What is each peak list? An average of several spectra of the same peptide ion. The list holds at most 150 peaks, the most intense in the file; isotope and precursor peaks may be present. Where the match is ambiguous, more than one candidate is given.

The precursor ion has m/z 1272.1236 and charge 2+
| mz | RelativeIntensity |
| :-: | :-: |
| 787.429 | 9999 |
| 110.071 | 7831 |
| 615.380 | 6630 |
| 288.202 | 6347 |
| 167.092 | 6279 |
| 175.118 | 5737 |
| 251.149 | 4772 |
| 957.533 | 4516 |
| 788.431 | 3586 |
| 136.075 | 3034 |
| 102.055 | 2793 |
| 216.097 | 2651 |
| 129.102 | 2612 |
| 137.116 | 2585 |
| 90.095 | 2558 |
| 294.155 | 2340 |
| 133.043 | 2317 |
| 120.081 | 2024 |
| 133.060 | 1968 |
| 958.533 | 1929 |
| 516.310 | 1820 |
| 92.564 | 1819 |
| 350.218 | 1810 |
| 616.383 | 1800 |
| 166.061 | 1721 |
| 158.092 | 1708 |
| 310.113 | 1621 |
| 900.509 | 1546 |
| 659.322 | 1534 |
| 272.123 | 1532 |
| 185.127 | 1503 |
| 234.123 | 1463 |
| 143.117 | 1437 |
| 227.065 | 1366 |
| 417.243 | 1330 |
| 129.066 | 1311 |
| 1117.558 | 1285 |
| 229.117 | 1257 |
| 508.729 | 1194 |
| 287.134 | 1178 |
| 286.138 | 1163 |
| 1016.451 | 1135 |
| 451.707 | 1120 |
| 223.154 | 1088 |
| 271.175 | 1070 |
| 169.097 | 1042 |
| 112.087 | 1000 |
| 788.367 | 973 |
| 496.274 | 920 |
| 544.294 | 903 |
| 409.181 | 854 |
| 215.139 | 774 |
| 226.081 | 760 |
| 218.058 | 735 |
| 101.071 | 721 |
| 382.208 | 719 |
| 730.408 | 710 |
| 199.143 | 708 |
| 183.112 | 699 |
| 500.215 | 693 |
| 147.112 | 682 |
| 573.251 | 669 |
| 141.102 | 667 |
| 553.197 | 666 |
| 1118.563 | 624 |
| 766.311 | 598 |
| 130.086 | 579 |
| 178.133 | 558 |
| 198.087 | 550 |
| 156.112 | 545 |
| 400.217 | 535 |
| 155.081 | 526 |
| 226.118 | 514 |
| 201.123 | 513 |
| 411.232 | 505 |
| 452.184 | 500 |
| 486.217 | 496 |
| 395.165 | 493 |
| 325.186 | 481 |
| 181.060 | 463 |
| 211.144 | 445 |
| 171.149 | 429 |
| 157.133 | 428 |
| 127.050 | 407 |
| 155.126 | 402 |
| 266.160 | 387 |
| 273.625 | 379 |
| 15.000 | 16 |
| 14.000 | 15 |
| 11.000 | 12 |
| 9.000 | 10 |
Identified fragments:
175.12 → y1
288.20 → y2
417.24 → y3
516.31 → y4
615.38 → y5
730.41 → y6
787.43 → y7
900.51 → y8
957.53 → y9
1117.56 → y10
158.09 → y1-NH3
271.18 → y2-NH3
400.22 → y3-NH3
272.12 → internal GDV
286.14 → internal IGD
350.22 → internal LHV
102.06 → E immonium
110.07 → H immonium
112.09 → R-NH3 immonium
133.04 → C(cam) immonium
616.38 → y5 iso1
788.43 → y7 iso1
958.53 → y9 iso1
1118.56 → y10 iso1
Best hit: TTK[Label:13C(6)15N(2)]LHVHDENNEC[Carbamidomethyl]GIGDVVEIR
How sure: strong, 90%
Modified residues: a heavy SILAC label on K3 and carbamidomethylation on C13
Chemical formula: C99[13C]6H171N31[15N]2O38S
Calculated monoisotopic mass: 2542.2325 Da
From protein: Small ribosomal subunit protein uS17 (rpsQ, P0AG63)
Residues the ladder does not order: T1-E12

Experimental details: This one is from Escherichia coli. Ion dissociation was performed by HCD.